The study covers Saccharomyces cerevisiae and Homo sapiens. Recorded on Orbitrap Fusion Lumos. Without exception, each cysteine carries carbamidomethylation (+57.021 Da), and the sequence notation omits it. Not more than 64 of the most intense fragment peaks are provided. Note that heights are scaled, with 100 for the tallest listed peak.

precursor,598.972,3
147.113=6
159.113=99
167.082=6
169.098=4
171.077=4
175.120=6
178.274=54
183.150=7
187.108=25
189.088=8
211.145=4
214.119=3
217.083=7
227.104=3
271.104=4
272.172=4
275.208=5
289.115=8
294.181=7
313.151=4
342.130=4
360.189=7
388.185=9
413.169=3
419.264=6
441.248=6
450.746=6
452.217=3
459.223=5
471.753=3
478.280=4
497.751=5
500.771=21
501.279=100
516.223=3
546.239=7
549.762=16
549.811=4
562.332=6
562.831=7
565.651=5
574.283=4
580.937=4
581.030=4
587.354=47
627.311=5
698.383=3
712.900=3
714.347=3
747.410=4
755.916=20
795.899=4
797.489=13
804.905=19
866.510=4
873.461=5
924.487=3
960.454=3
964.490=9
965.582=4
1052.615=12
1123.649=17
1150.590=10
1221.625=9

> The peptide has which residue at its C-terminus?
That is lysine (K).

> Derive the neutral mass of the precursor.
Mass (neutral) 1793.894 Da, computed as (m/z − 1.00728) × 3.

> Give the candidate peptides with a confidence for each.
SVSSNVASVS(+79.97)PIPAGSKK (prob. 99%)

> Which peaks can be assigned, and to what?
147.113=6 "y1"
159.113=99 "a2"
167.082=6 "unassigned"
169.098=4 "b2-H2O"
171.077=4 "unassigned"
175.120=6 "unassigned"
178.274=54 "unassigned"
183.150=7 "internal-PI-CO"
187.108=25 "b2"
189.088=8 "unassigned"
211.145=4 "internal-PI"
214.119=3 "internal-NV"
217.083=7 "unassigned"
227.104=3 "unassigned"
271.104=4 "internal-SSN-H2O"
272.172=4 "unassigned"
275.208=5 "y2"
289.115=8 "internal-SSN"
294.181=7 "y6++"
313.151=4 "internal-PAGS"
342.130=4 "unassigned"
360.189=7 "unassigned"
388.185=9 "internal-VSSN"
413.169=3 "unassigned"
419.264=6 "y4"
441.248=6 "internal-PAGSK"
450.746=6 "unassigned"
452.217=3 "unassigned"
459.223=5 "unassigned"
471.753=3 "unassigned"
478.280=4 "unassigned"
497.751=5 "unassigned"
500.771=21 "unassigned"
501.279=100 "unassigned"
516.223=3 "unassigned"
546.239=7 "unassigned"
549.762=16 "unassigned"
549.811=4 "unassigned"
562.332=6 "y12-H3PO4++"
562.831=7 "y12-H3PO4++ iso1"
565.651=5 "unassigned"
574.283=4 "b6"
580.937=4 "unassigned"
581.030=4 "unassigned"
587.354=47 "y6"
627.311=5 "b7-H2O"
698.383=3 "unassigned"
712.900=3 "unassigned"
714.347=3 "b8-H2O"
747.410=4 "unassigned"
755.916=20 "y16-H3PO4++"
795.899=4 "y16-H2O++"
797.489=13 "y8"
804.905=19 "y16++"
866.510=4 "y9-H3PO4"
873.461=5 "unassigned"
924.487=3 "unassigned"
960.454=3 "unassigned"
964.490=9 "y9"
965.582=4 "y10-H3PO4"
1052.615=12 "y11-H3PO4"
1123.649=17 "y12-H3PO4"
1150.590=10 "y11"
1221.625=9 "y12"

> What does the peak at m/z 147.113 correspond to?
The peak at m/z 147.113 is assigned to y1, which represents the last residue (K), charge 1+.

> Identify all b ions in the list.
b2 and b6.